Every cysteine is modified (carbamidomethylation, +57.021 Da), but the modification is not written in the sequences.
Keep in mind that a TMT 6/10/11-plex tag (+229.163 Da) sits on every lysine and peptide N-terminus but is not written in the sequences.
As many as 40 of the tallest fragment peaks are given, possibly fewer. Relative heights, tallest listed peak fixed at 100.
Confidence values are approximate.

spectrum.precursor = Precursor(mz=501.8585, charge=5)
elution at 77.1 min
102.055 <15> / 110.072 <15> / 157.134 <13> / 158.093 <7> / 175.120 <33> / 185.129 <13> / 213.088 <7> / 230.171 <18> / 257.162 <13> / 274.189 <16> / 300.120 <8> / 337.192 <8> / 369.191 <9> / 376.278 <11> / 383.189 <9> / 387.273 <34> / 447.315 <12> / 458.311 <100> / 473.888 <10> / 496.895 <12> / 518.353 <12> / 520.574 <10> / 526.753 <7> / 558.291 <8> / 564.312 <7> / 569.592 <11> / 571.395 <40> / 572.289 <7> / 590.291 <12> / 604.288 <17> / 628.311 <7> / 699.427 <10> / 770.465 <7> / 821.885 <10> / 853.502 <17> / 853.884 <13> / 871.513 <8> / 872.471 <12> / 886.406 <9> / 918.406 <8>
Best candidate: HGGM(ox)HFGTHPDSAEEVIALVR (99%)
PTMs: oxidation on M4 | Elemental formula: C106[13C]4H170N31[15N]O33S | Precursor error: +5.1 ppm | Organism: Desulfitobacterium hafniense | Observed mass: 2504.256 Da | Stretches of unproven order: H1-M4, F6-H9, P10-D11, S12-E14
Interpreted peaks:
102.055 <15> (immonium E) / 110.072 <15> (immonium H) / 157.134 <13> (int(IA-CO)) / 158.093 <7> (y1-NH3) / 175.120 <33> (y1) / 185.129 <13> (int(IA)) / 213.088 <7> (int(PD)) / 230.171 <18> (cleaved tag) / 257.162 <13> (y2-NH3) / 274.189 <16> (y2) / 300.120 <8> (int(PDS)) / 337.192 <8> (?) / 369.191 <9> (?) / 376.278 <11> (?) / 383.189 <9> (b5++) / 387.273 <34> (y3) / 447.315 <12> (?) / 458.311 <100> (y4) / 473.888 <10> (b11+++) / 496.895 <12> (?) / 518.353 <12> (?) / 520.574 <10> (?) / 526.753 <7> (b8-H2O++) / 558.291 <8> (?) / 564.312 <7> (b4-CH4SO) / 569.592 <11> (b14+++) / 571.395 <40> (y5) / 572.289 <7> (?) / 590.291 <12> (?) / 604.288 <17> (b9++) / 628.311 <7> (b4) / 699.427 <10> (?) / 770.465 <7> (?) / 821.885 <10> (?) / 853.502 <17> (?) / 853.884 <13> (b14++) / 871.513 <8> (?) / 872.471 <12> (?) / 886.406 <9> (?) / 918.406 <8> (b15++)

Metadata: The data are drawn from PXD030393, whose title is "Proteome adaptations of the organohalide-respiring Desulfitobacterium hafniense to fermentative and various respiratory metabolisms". Species: Desulfitobacterium hafniense DCB-2. Experimental condition: strain: DCB-2; material: cells; extract: OFF-Gel peptide fraction; fraction: 06. Cleaved with trypsin. Instrument: Orbitrap Fusion Lumos, HCD.